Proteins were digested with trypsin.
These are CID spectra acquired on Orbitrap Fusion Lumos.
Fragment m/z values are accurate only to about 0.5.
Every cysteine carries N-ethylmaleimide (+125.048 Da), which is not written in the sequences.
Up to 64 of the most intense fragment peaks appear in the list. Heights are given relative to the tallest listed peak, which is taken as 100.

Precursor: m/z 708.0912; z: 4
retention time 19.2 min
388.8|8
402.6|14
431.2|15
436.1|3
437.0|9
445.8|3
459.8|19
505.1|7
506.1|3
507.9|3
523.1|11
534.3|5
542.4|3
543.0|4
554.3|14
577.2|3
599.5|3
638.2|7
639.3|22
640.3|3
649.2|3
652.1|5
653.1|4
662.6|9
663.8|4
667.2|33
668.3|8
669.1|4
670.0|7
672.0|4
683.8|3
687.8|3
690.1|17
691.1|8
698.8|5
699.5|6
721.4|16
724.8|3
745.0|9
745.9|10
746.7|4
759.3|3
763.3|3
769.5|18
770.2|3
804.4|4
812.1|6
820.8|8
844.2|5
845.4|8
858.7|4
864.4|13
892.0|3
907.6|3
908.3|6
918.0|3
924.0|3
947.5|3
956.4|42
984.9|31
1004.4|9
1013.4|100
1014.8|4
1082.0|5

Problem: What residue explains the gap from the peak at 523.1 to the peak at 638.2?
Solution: A residue mass of 115.0, that of aspartate (D), matches the observed gap of 115.1.

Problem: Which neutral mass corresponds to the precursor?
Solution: Multiplying (m/z − 1.00728) by 4 gives a neutral mass of 2828.336 Da.

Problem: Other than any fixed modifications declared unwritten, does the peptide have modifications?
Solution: No, there is none to report.

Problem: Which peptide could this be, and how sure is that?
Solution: RVLGQLHGGPSSCSATGTNRSDQYGR
Estimated confidence: very high
Competing matches: none

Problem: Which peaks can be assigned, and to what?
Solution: 523.1: y4; 638.2: y5; 820.8: y14++; 864.4: y15++; 956.4: y17++; 984.9: y18++; 1013.4: y19++; 1082.0: y20++; 554.3: b5; 667.2: b6; 804.4: b7; 402.6: b7++; 431.2: b8++; 459.8: b9++; 918.0: b18++; 505.1: y4-H2O; 1004.4: y19-H2O++; 639.3: a6; 668.3: b6 isotope

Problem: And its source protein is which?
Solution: Protease 1 (P15636, Achromobacter lyticus), residues 409 to 434.

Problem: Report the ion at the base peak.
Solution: The peak at m/z 1013.4 is y19++: the last 19 residues (GGPSSCSATGTNRSDQYGR), charge 2+.

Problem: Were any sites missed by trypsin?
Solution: Missed after R1 and R20; count 2.

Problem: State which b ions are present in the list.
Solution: b5, b6, b7, b8, b9 and b18.